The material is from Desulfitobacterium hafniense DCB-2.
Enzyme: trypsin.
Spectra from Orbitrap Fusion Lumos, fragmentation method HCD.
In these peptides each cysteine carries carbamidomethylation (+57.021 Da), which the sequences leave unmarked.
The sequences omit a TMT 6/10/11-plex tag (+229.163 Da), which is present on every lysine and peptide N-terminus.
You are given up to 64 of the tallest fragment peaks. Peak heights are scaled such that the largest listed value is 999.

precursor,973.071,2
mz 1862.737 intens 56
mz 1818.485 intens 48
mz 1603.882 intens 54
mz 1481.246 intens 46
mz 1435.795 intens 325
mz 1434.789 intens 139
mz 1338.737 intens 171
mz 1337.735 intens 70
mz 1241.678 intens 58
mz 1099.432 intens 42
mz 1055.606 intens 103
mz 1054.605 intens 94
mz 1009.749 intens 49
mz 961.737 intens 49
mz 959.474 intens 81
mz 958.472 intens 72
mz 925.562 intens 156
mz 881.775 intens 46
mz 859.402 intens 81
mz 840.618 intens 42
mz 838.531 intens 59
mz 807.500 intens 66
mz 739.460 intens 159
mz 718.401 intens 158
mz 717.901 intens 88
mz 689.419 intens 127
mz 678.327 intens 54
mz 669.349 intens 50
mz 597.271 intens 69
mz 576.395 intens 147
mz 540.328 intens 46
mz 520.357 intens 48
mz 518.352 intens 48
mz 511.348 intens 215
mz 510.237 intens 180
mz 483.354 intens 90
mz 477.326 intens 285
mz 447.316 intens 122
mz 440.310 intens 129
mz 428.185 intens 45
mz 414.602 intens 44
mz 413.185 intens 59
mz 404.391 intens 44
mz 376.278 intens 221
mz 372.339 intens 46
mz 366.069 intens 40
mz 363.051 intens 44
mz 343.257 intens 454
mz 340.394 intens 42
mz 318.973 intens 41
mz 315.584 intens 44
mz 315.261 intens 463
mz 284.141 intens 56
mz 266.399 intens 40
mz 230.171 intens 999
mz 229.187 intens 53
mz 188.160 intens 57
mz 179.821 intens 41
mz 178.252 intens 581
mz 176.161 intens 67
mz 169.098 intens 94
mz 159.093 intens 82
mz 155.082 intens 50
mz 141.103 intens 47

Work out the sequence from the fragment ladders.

Precursor record: m/z 973.071 | charge 2+ | neutral mass 1944.127 Da.

The y ladder begins at 19.018 (water plus a proton) and is read from the C-terminus:
y1 376.278: +357.260 = K(+229.16)
y2 477.326: +101.048 = T
y3 576.395: +99.069 = V
y4 739.460: +163.065 = Y
y5 838.531: +99.071 = V
y6 925.562: +87.031 = S
y7 1054.605: +129.043 = E
y9 1337.735: +283.130 = maybe P + W; order not shown
y10 1434.789: +97.054 = P
Delta (MH+ - last y): 510.35 = a stretch that the mass alone does not identify

Take a proton (1.007) as the start and read the b series from the N-terminus:
b1 343.257: +342.250 = L/I with the terminal +229.16
b2 440.310: +97.053 = P
b3 511.348: +71.038 = A

These singly charged ions give only part of the sequence: LPAP<283.130>ESVYVTK. I and L are not distinguished.

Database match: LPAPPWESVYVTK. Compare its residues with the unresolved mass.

The gap of 283.130 is PW, calculated 283.132.
Peptide mass: 1944.113 Da (calculated).

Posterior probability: 99%
Labelled peaks:
230.171 whole tag
315.261 a1
343.257 b1
477.326 y2
376.278 y1
511.348 b3
510.237 int PPWE
739.460 y4
925.562 y6
576.395 y3
1434.789 y10
440.310 b2
1055.606 y7 M+1
1054.605 y7
483.354 a3
717.901 y10^2
159.093 imm. W
1337.735 y9
597.271 int PPWES
413.185 int PWE
838.531 y5
678.327 int PAPPWE